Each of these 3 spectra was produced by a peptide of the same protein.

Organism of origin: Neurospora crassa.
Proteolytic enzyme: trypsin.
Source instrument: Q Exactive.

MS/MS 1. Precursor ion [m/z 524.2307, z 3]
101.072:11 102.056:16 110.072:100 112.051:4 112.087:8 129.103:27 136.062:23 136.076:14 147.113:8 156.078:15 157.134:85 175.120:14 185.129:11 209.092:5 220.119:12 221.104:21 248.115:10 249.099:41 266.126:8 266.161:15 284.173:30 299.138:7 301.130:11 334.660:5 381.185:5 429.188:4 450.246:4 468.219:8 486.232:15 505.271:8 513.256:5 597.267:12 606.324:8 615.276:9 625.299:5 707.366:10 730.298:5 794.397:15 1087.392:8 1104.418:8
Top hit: AIQHYNNDESDHK
Confidence: 90%
Lower-ranked matches: n/a
Fragment matches: 110.072 immonium H, 157.134 a(2), 284.173 y(2), 129.103 y(1)-H2O, 102.056 immonium E, 266.161 y(2)-H2O, 486.232 y(4), 136.076 immonium Y, 597.267 y(5)-H2O, 185.129 b(2), 101.072 immonium Q, 301.130 internal HY, 615.276 y(5), 1104.418 y(9)-NH3, 147.113 y(1), 468.219 y(4)-H2O, 266.126 internal QH, 299.138 y(5)-H2O 2+, 730.298 y(6), 381.185 y(3)-H2O, 429.188 internal QHY, 450.246 b(4)

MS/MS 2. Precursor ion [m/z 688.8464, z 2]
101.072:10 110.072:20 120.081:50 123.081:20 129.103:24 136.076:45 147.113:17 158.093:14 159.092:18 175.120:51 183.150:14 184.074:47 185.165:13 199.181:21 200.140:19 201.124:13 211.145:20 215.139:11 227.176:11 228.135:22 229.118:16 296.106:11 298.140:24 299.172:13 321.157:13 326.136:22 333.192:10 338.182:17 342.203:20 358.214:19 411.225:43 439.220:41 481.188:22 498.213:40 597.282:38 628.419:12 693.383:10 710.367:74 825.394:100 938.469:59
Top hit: [Gln->pyro-Glu]-QDVIIDLVC[Carbamidomethyl]YR
Confidence: 99%
Lower-ranked matches: n/a
Fragment matches: 825.394 y(6), 710.367 y(5), 938.469 y(7), 175.120 y(1), 136.076 immonium Y, 411.225 a(4), 439.220 b(4), 498.213 y(3), 597.282 y(4), 298.140 a(3), 481.188 y(3)-NH3, 326.136 b(3), 199.181 internal II-CO, 342.203 internal IID, 338.182 y(2), 229.118 internal ID, 158.093 y(1)-NH3, 201.124 internal ID-CO, 321.157 y(2)-NH3, 227.176 internal II, 101.072 immonium Q

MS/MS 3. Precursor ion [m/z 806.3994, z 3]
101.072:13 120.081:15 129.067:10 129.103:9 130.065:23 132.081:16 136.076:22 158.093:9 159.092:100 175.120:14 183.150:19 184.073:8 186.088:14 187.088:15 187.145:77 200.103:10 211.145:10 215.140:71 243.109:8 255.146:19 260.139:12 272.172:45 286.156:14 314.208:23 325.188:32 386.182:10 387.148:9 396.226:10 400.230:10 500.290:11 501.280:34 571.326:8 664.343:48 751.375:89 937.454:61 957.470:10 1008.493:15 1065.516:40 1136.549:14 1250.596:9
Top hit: TIVWAQEEPLNAGAWSYTQPR
Confidence: 99%
Lower-ranked matches: n/a
Fragment matches: 159.092 immonium W, 751.375 y(6), 187.145 a(2), 215.140 b(2), 937.454 y(7), 664.343 y(5), 272.172 y(2), 1065.516 y(9), 501.280 y(4), 325.188 internal PLN, 314.208 b(3), 136.076 immonium Y, 255.146 y(2)-NH3, 183.150 internal PL-CO, 1008.493 y(8), 175.120 y(1), 286.156 internal VW, 186.088 internal NA, 1136.549 y(10), 101.072 immonium Q, 500.290 b(4), 211.145 internal PL, 386.182 internal WAQ, 396.226 internal PLNA, 200.103 internal AQ, 129.067 internal AG, 957.470 b(8), 400.230 y(3), 1250.596 y(11), 158.093 y(1)-NH3, 243.109 internal NAG, 571.326 b(5)

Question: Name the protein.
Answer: 2-oxoglutarate dehydrogenase, mitochondrial (tca-7, Q7SC30).

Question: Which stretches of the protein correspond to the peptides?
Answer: AIQHYNNDESDHK (555-567), QDVIIDLVCYR (665-675), TIVWAQEEPLNAGAWSYTQPR (1117-1137).

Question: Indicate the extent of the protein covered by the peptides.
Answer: The coverage comes to 45 of 1194 residues, or 4%.